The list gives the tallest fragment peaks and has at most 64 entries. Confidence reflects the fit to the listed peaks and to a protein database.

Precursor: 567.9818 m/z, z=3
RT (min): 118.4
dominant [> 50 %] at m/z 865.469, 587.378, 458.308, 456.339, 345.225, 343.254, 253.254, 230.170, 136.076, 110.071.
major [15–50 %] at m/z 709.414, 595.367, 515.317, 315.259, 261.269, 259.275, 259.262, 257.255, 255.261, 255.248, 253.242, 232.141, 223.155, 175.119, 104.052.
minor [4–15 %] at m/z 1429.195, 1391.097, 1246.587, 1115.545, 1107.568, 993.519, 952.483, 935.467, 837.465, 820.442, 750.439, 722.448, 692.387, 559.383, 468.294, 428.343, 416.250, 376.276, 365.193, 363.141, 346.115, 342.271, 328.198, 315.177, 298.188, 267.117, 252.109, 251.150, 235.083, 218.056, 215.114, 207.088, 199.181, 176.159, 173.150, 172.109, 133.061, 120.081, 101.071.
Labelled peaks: 175.12: y1, 232.14: y2, 345.23: y3, 458.31: y4, 595.37: y5, 298.19: y5++, 709.41: y6, 837.47: y7, 952.48: y8, 1115.55: y9, 1246.59: y10, 343.25: b1, 456.34: b2, 587.38: b3, 750.44: b4, 865.47: b5, 993.52: b6, 1107.57: b7, 215.11: y2-NH3, 328.20: y3-NH3, 692.39: y6-NH3, 820.44: y7-NH3, 935.47: y8-NH3, 315.26: a1, 428.34: a2, 559.38: a3, 722.45: a4, 223.16: internal HL-CO, 251.15: internal HL, 252.11: internal NH, 365.19: internal NHL, 101.07: Q immonium, 104.05: M immonium, 110.07: H immonium, 136.08: Y immonium, 230.17: cleaved tag
Ranking: {"[+229.1629]-IIMYDQNHLLGR": 0.99}
Molecular formula: C73[13C]4H125N20[15N]O20S | Monoisotopic mass: 1700.9235 Da | Precursor error: +0.0 ppm | Explained intensity: 71% | Species: Mytilus galloprovincialis | Residues the ladder does not order: none

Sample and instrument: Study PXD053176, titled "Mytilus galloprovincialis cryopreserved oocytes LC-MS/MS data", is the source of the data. This sample is of Mytilus galloprovincialis origin. Sample conditions: material: oocytes; multiplexed conditions: seawater control, DMSO 1.5 M, ethylene glycol 1.5 M, each cryoprotectant with flash freezing or monitored slow freezing; fraction: 6. The peptides come from proteins digested with trypsin. The mass spectrometer was LTQ Orbitrap Elite.